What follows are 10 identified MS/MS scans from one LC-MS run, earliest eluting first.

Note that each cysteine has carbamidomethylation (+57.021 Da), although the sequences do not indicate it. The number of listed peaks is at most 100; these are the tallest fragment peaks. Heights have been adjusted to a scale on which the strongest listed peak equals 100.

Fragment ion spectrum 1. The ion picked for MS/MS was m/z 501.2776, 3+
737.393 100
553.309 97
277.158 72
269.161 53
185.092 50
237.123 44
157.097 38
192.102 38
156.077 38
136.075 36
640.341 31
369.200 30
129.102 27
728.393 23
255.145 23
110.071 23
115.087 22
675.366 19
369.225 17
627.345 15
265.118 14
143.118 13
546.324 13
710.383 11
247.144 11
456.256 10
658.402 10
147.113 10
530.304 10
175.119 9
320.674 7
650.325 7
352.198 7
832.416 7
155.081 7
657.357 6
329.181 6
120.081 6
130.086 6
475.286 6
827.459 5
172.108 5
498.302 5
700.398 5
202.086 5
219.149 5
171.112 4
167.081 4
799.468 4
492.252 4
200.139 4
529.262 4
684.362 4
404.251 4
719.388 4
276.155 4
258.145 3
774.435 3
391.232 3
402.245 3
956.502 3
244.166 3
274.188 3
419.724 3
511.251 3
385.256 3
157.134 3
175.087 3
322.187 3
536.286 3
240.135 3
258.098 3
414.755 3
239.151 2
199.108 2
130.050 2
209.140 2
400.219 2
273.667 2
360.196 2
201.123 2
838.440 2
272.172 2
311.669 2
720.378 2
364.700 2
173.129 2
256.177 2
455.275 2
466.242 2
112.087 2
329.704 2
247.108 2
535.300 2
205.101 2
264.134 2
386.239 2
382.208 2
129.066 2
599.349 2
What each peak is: 147.113 = y1 +K, 276.155 = y2 +E, 404.251 = y3 +K, 475.286 = y4 +A, 546.324 = y5 +A, 273.667 = y5++, 675.366 = y6 +E, 774.435 = y7 +V, 256.177 = b2 +VR, 498.302 = b4 +LE, 627.345 = b5 +E, 728.393 = b6 +T, 364.700 = b6++, 827.459 = b7 +V, 956.502 = b8 +E, 129.102 = y1-H2O, 130.086 = y1-NH3, 258.145 = y2-H2O, 386.239 = y3-H2O, 657.357 = y6-H2O, 329.181 = y6-H2O++, 239.151 = b2-NH3, 120.081 = b2-NH3++, 710.383 = b6-H2O, 599.349 = a5, 700.398 = a6, 799.468 = a7, 112.087 = imm(R-NH3)
Candidates, best first:
- VRLEETVEAAKEK (confidence 90%)
Precursor mass error: -2.5 ppm

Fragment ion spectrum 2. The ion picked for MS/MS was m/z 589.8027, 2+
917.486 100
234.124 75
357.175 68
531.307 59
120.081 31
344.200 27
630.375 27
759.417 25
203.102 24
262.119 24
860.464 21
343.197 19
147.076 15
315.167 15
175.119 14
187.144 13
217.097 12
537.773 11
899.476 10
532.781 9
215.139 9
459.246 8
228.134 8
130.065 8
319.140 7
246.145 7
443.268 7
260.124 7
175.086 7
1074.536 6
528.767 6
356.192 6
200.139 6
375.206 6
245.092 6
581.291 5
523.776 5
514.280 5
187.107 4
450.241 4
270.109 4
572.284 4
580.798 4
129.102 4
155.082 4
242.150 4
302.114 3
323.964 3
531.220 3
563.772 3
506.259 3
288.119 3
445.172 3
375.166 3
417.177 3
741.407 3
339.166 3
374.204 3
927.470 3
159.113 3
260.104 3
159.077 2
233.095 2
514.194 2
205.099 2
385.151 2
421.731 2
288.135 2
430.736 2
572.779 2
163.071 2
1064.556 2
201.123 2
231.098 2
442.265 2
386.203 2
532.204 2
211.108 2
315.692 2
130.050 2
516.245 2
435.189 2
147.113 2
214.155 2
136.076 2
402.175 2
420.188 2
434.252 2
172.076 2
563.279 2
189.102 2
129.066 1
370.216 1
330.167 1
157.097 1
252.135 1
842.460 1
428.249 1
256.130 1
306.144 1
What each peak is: 175.119 = y1 +R, 434.252 = y3 +MK, 531.307 = y4 +P, 630.375 = y5 +V, 315.692 = y5++, 759.417 = y6 +E, 860.464 = y7 +T, 430.736 = y7++, 917.486 = y8 +G, 459.246 = y8++, 1064.556 = y9 +F, 532.781 = y9++, 262.119 = b2 +NF, 319.140 = b3 +G, 420.188 = b4 +T, 514.280 = y4-NH3, 741.407 = y6-H2O, 842.460 = y7-H2O, 421.731 = y7-H2O++, 899.476 = y8-H2O, 450.241 = y8-H2O++, 523.776 = y9-H2O++, 245.092 = b2-NH3, 302.114 = b3-NH3, 402.175 = b4-H2O, 531.220 = b5-H2O, 532.204 = b5-NH3, 234.124 = a2, 580.798 = p-H2O++, 581.291 = p-NH3++, 159.077 = internal GT, 203.102 = internal TE-CO, 205.099 = internal FG, 231.098 = internal TE, 270.109 = internal GTE-H2O, 288.119 = internal GTE, 288.135 = internal FGT-H2O, 306.144 = internal FGT, 330.167 = internal TEV, 435.189 = internal FGTE, 120.081 = imm(F)
Candidates, best first:
- NFGTEVPMKR (confidence 99%)
Precursor mass error: -0.5 ppm

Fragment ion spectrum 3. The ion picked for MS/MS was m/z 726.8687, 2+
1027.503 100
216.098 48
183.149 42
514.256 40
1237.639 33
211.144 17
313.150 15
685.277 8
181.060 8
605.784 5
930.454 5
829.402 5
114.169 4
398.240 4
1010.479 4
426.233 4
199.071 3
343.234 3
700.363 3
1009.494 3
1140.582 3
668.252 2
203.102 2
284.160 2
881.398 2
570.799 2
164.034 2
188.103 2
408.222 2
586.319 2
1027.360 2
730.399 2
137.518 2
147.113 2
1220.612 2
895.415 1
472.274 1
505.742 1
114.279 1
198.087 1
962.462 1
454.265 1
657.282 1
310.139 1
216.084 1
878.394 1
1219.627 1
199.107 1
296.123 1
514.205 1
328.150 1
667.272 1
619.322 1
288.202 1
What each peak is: 147.113 = y1 +K, 343.234 = y3 +PV, 472.274 = y4 +E, 586.319 = y5 +N, 700.363 = y6 +N, 829.402 = y7 +E, 930.454 = y8 +T, 1027.503 = y9 +P, 514.256 = y9++, 1140.582 = y10 +I, 570.799 = y10++, 1237.639 = y11 +P, 619.322 = y11++, 216.098 = b2 +SQ, 313.150 = b3 +P, 426.233 = b4 +I, 454.265 = y4-H2O, 1009.494 = y9-H2O, 1010.479 = y9-NH3, 505.742 = y9-NH3++, 1219.627 = y11-H2O, 1220.612 = y11-NH3, 198.087 = b2-H2O, 199.071 = b2-NH3, 296.123 = b3-NH3, 408.222 = b4-H2O, 188.103 = a2, 398.240 = a4, 183.149 = internal PI-CO, 199.107 = internal PT, 211.144 = internal PI, 310.139 = internal PTE-H2O, 328.150 = internal PTE, 685.277 = internal PTENNE
Candidates, best first:
- SQPIPTENNEPVK (confidence 99%)
Precursor mass error: -1.9 ppm

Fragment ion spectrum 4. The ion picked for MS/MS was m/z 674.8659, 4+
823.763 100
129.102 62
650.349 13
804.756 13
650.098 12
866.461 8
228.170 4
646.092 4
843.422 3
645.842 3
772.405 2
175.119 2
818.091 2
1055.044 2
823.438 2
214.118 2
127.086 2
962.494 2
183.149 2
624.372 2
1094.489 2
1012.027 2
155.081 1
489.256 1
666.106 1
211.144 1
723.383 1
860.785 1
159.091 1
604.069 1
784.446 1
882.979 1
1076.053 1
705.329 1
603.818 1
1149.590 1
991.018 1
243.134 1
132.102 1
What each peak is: 175.119 = y1 +R, 489.256 = y3 +QW, 705.329 = y5 +SE, 1094.489 = y8 +PYE, 843.422 = y13++, 723.383 = y17+++, 772.405 = y18+++ +F, 804.756 = y19+++ +P, 603.818 = y19++++, 823.763 = y20+++ +G, 866.461 = y21+++ +K, 650.098 = y21++++, 228.170 = b2 +VK, 962.494 = y15-NH3++, 1012.027 = y16-NH3++, 1076.053 = y17-NH3++, 1149.590 = y18-NH3++, 211.144 = b2-NH3, 127.086 = internal GP-CO, 155.081 = internal GP, 159.091 = imm(W), 604.069 = y19++++ isotope, 650.349 = y21++++ isotope
Candidates, best first:
- VKGPFQVVRPPLRQPYESEQWR (confidence 90%)
Precursor mass error: -0.1 ppm

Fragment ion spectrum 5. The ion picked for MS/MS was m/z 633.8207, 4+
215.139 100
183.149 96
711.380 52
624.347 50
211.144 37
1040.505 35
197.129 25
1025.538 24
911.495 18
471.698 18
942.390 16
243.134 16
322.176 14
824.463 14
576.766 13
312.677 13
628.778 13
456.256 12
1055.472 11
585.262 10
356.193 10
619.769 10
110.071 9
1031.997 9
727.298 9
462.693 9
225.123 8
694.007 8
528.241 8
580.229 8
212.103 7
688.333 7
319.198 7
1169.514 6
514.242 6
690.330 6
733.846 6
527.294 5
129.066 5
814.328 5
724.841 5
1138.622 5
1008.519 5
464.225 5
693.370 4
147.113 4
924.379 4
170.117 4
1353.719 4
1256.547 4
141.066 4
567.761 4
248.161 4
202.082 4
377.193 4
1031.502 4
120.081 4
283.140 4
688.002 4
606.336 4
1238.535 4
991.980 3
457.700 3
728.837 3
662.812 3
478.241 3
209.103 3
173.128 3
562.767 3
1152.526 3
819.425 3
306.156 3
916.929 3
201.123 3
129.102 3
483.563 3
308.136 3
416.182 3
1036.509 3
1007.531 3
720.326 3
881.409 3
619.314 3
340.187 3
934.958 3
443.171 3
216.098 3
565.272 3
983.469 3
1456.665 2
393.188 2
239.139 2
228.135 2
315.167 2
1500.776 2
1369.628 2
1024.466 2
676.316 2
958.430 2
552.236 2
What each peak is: 147.113 = y1 +K, 248.161 = y2 +T, 319.198 = y3 +A, 456.256 = y4 +H, 527.294 = y5 +A, 624.347 = y6 +P, 312.677 = y6++, 711.380 = y7 +S, 356.193 = y7++, 824.463 = y8 +L, 911.495 = y9 +S, 1025.538 = y10 +N, 1138.622 = y11 +I, 1353.719 = y13 +SQ, 1500.776 = y14 +F, 819.425 = y15++ +H, 934.958 = y17++ +AC, 991.980 = y18++ +N, 1040.505 = y19++ +P, 694.007 = y19+++, 243.134 = b2 +EL, 340.187 = b3 +P, 129.102 = y1-H2O, 606.336 = y6-H2O, 693.370 = y7-H2O, 1007.531 = y10-H2O, 1008.519 = y10-NH3, 983.469 = y18-NH3++, 1031.502 = y19-H2O++, 1031.997 = y19-NH3++, 225.123 = b2-H2O, 322.176 = b3-H2O, 215.139 = a2, 173.128 = internal SL-CO, 183.149 = internal LP-CO, 201.123 = internal SL, 202.082 = internal NS, 209.103 = internal AH, 211.144 = internal LP, 212.103 = internal PN, 216.098 = internal SQ, 228.135 = internal IN, 283.140 = internal PNA, 306.156 = internal PAH, 315.167 = internal INS, 377.193 = internal PAHA, 393.188 = internal SPAH, 443.171 = internal PNAC, 478.241 = internal PAHAT, 580.229 = internal PNACH, 727.298 = internal PNACHF, 110.071 = imm(H), 120.081 = imm(F)
Candidates, best first:
- ELPLPNACHFSQINSLSPAHATK (confidence 99%)
Precursor mass error: -2.1 ppm

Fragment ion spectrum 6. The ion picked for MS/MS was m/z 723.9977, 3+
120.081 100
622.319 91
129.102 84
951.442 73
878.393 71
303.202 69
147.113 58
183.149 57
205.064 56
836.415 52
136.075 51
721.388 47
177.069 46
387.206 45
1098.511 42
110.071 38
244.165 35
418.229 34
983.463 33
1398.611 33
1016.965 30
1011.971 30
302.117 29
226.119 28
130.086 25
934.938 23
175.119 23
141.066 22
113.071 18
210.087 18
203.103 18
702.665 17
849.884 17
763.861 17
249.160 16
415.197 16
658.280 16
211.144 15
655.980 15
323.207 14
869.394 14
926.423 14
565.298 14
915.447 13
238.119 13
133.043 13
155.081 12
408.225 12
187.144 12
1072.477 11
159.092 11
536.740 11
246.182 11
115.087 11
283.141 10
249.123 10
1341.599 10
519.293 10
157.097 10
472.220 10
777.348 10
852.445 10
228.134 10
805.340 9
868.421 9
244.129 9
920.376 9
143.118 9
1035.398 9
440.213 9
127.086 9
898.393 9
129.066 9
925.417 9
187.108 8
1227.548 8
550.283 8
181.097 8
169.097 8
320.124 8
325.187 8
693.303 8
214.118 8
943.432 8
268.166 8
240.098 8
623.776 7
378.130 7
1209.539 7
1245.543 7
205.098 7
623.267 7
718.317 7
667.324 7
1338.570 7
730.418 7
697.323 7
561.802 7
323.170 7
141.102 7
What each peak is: 147.113 = y1 +K, 246.182 = y2 +V, 303.202 = y3 +G, 418.229 = y4 +D, 565.298 = y5 +F, 622.319 = y6 +G, 721.388 = y7 +V, 836.415 = y8 +D, 951.442 = y9 +D, 1098.511 = y10 +F, 1227.548 = y11 +E, 1341.599 = y12 +N, 1398.611 = y13 +G, 763.861 = y14++ +K, 849.884 = y16++ +GD, 878.393 = y17++ +G, 934.938 = y18++ +L, 983.463 = y19++ +P, 655.980 = y19+++, 1011.971 = y20++ +G, 205.064 = b2 +M[Oxidation]G, 302.117 = b3 +P, 415.197 = b4 +L, 472.220 = b5 +G, 943.432 = b10, 1072.477 = b11 +E, 536.740 = b11++, 129.102 = y1-H2O, 130.086 = y1-NH3, 1209.539 = y11-H2O, 869.394 = y17-H2O++, 926.423 = y18-NH3++, 141.066 = b2-CH4SO, 238.119 = b3-CH4SO, 408.225 = b5-CH4SO, 925.417 = b10-H2O, 177.069 = a2, 387.206 = a4, 702.665 = p-CH4SO+++, 718.317 = p-NH3+++, 127.086 = internal GP-CO, 155.081 = internal GP, 157.097 = internal VG, 183.149 = internal PL-CO, 205.098 = internal GF, 211.144 = internal PL, 228.134 = internal LGG, 244.129 = internal DK, 268.166 = internal GPL, 320.124 = internal GFD, 325.187 = internal GPLG, 378.130 = internal FDD, 440.213 = internal PLGGD, 120.081 = imm(F)
Candidates, best first:
- M[Oxidation]GPLGGDKGNEFDDVGFDGVK (confidence 99%)
Precursor mass error: +1.3 ppm

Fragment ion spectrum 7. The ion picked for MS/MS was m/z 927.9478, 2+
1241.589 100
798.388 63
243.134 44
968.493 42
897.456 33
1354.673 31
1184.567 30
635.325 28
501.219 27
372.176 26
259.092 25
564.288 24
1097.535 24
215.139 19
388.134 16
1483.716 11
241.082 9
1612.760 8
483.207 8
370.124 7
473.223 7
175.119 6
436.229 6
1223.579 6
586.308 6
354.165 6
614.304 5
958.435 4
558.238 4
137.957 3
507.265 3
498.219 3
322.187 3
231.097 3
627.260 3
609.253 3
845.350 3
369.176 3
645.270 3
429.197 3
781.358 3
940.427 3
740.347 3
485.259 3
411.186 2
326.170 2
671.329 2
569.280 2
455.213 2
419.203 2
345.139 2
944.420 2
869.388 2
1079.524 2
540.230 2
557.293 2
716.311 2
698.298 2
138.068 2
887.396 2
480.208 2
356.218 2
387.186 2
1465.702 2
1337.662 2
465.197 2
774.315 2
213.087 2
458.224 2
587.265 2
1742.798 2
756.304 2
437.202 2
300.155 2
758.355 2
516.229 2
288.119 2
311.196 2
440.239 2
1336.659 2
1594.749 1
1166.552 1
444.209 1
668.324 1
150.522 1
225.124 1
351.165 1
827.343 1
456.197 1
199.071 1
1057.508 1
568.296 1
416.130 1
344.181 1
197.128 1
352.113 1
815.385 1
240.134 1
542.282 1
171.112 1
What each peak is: 175.119 = y1 +R, 322.187 = y2 +F, 436.229 = y3 +N, 507.265 = y4 +A, 564.288 = y5 +G, 635.325 = y6 +A, 798.388 = y7 +Y, 897.456 = y8 +V, 968.493 = y9 +A, 1097.535 = y10 +E, 1184.567 = y11 +S, 1241.589 = y12 +G, 1354.673 = y13 +L, 1483.716 = y14 +E, 1612.760 = y15 +E, 243.134 = b2 +IE, 372.176 = b3 +E, 501.219 = b4 +E, 614.304 = b5 +L, 671.329 = b6 +G, 758.355 = b7 +S, 887.396 = b8 +E, 958.435 = b9 +A, 1057.508 = b10 +V, 419.203 = y3-NH3, 781.358 = y7-NH3, 1079.524 = y10-H2O, 1166.552 = y11-H2O, 1223.579 = y12-H2O, 1336.659 = y13-H2O, 1465.702 = y14-H2O, 1594.749 = y15-H2O, 225.124 = b2-H2O, 354.165 = b3-H2O, 483.207 = b4-H2O, 740.347 = b7-H2O, 869.388 = b8-H2O, 940.427 = b9-H2O, 215.139 = a2, 344.181 = a3, 473.223 = a4, 586.308 = a5, 171.112 = internal LG, 231.097 = internal EE-CO, 241.082 = internal EE-H2O, 259.092 = internal EE, 288.119 = internal SEA, 300.155 = internal ELG, 345.139 = internal GSEA, 370.124 = internal EEE-H2O, 387.186 = internal ELGS, 388.134 = internal EEE, 429.197 = internal EELG, 1337.662 = y13-H2O isotope
Candidates, best first:
- IEEELGSEAVYAGANFR (confidence 99%)
Precursor mass error: +0.8 ppm

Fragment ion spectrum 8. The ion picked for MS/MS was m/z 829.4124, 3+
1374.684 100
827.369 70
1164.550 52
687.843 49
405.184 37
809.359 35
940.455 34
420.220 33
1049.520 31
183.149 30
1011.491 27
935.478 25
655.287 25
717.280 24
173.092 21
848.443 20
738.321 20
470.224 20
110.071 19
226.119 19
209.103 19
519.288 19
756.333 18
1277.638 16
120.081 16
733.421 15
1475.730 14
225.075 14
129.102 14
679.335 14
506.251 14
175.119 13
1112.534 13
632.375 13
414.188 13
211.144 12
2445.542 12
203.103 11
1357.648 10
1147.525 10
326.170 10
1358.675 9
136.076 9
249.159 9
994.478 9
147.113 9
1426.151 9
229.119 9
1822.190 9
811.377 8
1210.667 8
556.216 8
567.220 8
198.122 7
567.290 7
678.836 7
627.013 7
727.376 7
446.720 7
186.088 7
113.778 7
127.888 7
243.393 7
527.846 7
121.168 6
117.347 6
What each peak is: 175.119 = y1 +R, 420.220 = y4 +SAS, 519.288 = y5 +V, 632.375 = y6 +I, 733.421 = y7 +T, 848.443 = y8 +D, 935.478 = y9 +S, 1049.520 = y10 +N, 1164.550 = y11 +D, 1277.638 = y12 +I, 1374.684 = y13 +P, 687.843 = y13++, 1475.730 = y14 +T, 209.103 = b2 +AH, 556.216 = b5 +TDM, 655.287 = b6 +V, 756.333 = b7 +T, 827.369 = b8 +A, 414.188 = b8++, 940.455 = b9 +I, 1011.491 = b10 +A, 506.251 = b10++, 1112.534 = b11 +T, 1147.525 = y11-NH3, 1357.648 = y13-NH3, 678.836 = y13-H2O++, 679.335 = y13-NH3++, 738.321 = b7-H2O, 809.359 = b8-H2O, 405.184 = b8-H2O++, 811.377 = b16-NH3++, 173.092 = internal TA, 183.149 = internal PI-CO, 211.144 = internal PI, 229.119 = internal ID, 326.170 = internal PID, 110.071 = imm(H)
Candidates, best first:
- AHTDMVTAIATPIDNSDTIVSASR (confidence 99%)
Precursor mass error: +1.4 ppm

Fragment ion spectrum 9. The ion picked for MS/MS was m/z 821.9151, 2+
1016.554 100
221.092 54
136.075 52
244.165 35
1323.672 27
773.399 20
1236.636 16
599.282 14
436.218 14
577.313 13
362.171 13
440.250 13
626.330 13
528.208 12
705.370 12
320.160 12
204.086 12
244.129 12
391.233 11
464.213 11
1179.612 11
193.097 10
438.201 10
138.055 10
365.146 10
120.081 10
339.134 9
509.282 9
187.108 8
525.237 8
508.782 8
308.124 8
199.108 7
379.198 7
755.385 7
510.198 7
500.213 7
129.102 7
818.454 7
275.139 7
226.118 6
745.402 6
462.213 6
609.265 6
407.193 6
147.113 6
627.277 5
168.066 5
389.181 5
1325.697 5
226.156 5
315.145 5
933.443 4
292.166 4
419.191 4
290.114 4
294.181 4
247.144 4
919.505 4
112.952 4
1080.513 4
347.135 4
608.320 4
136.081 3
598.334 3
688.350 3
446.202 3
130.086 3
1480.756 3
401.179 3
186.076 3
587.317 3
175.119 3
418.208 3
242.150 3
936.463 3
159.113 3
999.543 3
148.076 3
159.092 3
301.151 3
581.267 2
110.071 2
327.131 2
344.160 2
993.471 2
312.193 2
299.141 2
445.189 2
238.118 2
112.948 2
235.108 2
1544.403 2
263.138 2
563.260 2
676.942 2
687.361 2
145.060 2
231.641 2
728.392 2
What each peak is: 147.113 = y1 +K, 244.165 = y2 +P, 391.233 = y3 +F, 577.313 = y4 +W, 705.370 = y5 +Q, 818.454 = y6 +I, 919.505 = y7 +T, 1016.554 = y8 +P, 508.782 = y8++, 1179.612 = y9 +Y, 1236.636 = y10 +G, 1323.672 = y11 +S, 221.092 = b2 +YG, 320.160 = b3 +V, 407.193 = b4 +S, 464.213 = b5 +G, 627.277 = b6 +Y, 129.102 = y1-H2O, 130.086 = y1-NH3, 226.156 = y2-H2O, 688.350 = y5-NH3, 389.181 = b4-H2O, 446.202 = b5-H2O, 609.265 = b6-H2O, 193.097 = a2, 292.166 = a3, 379.198 = a4, 436.218 = a5, 599.282 = a6, 145.060 = internal SG, 159.113 = internal VS-CO, 187.108 = internal VS, 199.108 = internal PT, 226.118 = internal GVS-H2O, 242.150 = internal IQ, 244.129 = internal GVS, 290.114 = internal SGY-H2O, 294.181 = internal PTI-H2O, 301.151 = internal GVSG, 308.124 = internal SGY, 312.193 = internal PTI, 315.145 = internal QW, 344.160 = internal YPT-H2O, 362.171 = internal YPT, 419.191 = internal GYPT, 440.250 = internal PTIQ, 462.213 = internal QWF, 626.330 = internal PTIQW, 773.399 = internal PTIQWF, 120.081 = imm(F), 136.075 = imm(Y), 159.092 = imm(W), 509.282 = y8++ isotope
Candidates, best first:
- YGVSGYPTIQWFPK (confidence 99%)
Precursor mass error: -2.1 ppm

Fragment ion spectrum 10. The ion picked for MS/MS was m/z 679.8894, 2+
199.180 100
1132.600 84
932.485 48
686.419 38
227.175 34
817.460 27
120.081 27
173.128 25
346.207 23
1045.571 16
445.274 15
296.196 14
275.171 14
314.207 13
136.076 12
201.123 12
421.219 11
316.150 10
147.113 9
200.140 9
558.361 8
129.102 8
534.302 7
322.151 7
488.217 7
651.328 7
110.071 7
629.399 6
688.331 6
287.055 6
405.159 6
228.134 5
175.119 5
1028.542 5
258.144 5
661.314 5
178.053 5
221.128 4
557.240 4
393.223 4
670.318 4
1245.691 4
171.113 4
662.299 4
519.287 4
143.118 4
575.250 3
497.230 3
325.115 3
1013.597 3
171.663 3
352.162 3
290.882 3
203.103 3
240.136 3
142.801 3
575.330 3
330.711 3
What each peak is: 147.113 = y1 +K, 275.171 = y3 +GA, 346.207 = y4 +A, 445.274 = y5 +V, 558.361 = y6 +L, 629.399 = y7 +A, 686.419 = y8 +G, 817.460 = y9 +M, 932.485 = y10 +D, 1045.571 = y11 +L, 1132.600 = y12 +S, 1245.691 = y13 +I, 227.175 = b2 +LI, 314.207 = b3 +S, 129.102 = y1-H2O, 200.140 = y2-H2O, 201.123 = y2-NH3, 258.144 = y3-NH3, 1028.542 = y11-NH3, 296.196 = b3-H2O, 199.180 = a2, 143.118 = internal VA-CO, 171.113 = internal VA, 228.134 = internal VAG, 316.150 = internal SLD
Candidates, best first:
- LISLDMGALVAGAK (confidence 99%)
Precursor mass error: +0.2 ppm

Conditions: The study tests bulk oilseed protein isolates from rapeseed, cottonseed and soybean as cheap replacements for recombinant albumin in serum-free media for bovine muscle stem cells. The isolates were characterized by shotgun proteomics to relate their protein composition to their function in culture. Sample conditions: organism: Brassica napus; material: rapeseed protein isolate; extract: alkaline extraction, acid precipitation, soluble at pH 7.2, ultrafiltration 3 kDa. Protease: trypsin. Instrument = Orbitrap Exploris 480; fragmentation = HCD.